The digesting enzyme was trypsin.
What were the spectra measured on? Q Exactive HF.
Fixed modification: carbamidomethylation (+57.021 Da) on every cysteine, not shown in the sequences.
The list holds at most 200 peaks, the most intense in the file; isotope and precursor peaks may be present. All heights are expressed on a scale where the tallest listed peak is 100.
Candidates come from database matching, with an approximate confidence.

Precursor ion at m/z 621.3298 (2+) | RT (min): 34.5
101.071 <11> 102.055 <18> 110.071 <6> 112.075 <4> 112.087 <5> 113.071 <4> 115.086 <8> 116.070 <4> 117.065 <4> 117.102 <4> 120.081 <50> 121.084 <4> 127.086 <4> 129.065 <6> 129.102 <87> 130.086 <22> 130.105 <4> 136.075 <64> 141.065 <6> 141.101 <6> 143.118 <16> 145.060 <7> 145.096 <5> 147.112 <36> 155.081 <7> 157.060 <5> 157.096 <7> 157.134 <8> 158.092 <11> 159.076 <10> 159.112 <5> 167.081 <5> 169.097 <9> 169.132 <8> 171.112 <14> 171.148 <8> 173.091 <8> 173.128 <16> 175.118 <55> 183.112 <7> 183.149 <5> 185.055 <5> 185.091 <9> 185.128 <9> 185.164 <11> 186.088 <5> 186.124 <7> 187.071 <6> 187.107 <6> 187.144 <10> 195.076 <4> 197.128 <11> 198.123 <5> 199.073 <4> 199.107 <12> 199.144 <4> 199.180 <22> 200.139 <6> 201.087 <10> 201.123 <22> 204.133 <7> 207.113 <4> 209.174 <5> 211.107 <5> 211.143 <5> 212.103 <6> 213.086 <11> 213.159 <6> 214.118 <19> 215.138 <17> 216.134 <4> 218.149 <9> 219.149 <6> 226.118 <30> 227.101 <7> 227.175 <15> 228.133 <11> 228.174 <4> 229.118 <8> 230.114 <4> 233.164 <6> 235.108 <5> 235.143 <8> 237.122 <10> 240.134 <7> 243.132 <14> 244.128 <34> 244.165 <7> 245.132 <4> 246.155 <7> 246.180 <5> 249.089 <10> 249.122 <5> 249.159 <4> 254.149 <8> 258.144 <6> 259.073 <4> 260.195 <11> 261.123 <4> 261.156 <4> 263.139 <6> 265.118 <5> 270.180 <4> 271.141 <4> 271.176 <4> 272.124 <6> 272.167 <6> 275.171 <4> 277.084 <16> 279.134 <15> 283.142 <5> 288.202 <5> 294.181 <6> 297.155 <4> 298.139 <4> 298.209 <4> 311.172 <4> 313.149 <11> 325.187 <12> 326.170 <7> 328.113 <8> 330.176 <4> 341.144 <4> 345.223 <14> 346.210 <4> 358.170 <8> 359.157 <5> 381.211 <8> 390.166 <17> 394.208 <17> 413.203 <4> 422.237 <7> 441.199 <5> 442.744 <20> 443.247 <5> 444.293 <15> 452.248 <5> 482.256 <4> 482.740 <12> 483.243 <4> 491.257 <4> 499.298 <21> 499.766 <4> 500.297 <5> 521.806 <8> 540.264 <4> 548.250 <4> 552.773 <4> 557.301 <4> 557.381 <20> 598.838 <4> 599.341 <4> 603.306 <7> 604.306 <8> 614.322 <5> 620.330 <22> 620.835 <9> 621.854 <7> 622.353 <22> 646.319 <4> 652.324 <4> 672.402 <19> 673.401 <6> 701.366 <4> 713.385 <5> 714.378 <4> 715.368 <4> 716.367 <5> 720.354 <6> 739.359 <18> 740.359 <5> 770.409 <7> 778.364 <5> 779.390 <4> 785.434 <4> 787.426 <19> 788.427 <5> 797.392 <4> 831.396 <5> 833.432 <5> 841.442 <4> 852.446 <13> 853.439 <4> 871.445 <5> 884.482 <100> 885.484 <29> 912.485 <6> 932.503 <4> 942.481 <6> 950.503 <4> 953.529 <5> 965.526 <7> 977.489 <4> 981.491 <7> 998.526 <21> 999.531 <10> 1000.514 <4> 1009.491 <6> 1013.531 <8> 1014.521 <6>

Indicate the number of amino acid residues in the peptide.
12 residues.

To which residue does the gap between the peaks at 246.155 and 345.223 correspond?
A difference of 99.068 is observed; it matches valine (V), residue mass 99.068.

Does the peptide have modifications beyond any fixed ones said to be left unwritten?
No, none to report.

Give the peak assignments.
y1 +R = 175.118; y2 +A = 246.155; y3 +V = 345.223; y4 +V = 444.293; y5 +I = 557.381; y6 +D = 672.402; y7 +D = 787.426; y8 +P = 884.482; y8++ = 442.744; y9 +N = 998.526; y9++ = 499.766; b2 +SG = 145.060; b3 +V = 244.128; b4 +N = 358.170; y1-NH3 = 158.092; y7-NH3 = 770.409; y9-NH3 = 981.491; y9-NH3++ = 491.257; b3-H2O = 226.118; b4-NH3 = 341.144; a2 = 117.065; a3 = 216.134; a4 = 330.176; internal-VVA = 270.180; internal-GVN = 271.141; internal-VNP = 311.172; internal-PDD = 328.113; internal-PDDI = 441.199; internal-PDDIV = 540.264; Imm-R-NH3 = 112.087; b3 isotope = 245.132; y8++ isotope = 443.247; y6 isotope = 673.401; y7 isotope = 788.427; y8 isotope = 885.484; y9 isotope = 999.531

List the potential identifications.
1. SGVNPDDIVVAR 99%

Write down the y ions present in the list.
y1, y2, y3, y4, y5, y6, y7, y8 and y9.

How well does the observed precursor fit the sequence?
With a calculated m/z of 621.3279, the error comes to +3.1 ppm.

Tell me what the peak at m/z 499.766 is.
m/z 499.766 is identified as y9++, representing the last 9 residues (NPDDIVVAR), charge 2+.

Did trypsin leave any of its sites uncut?
No.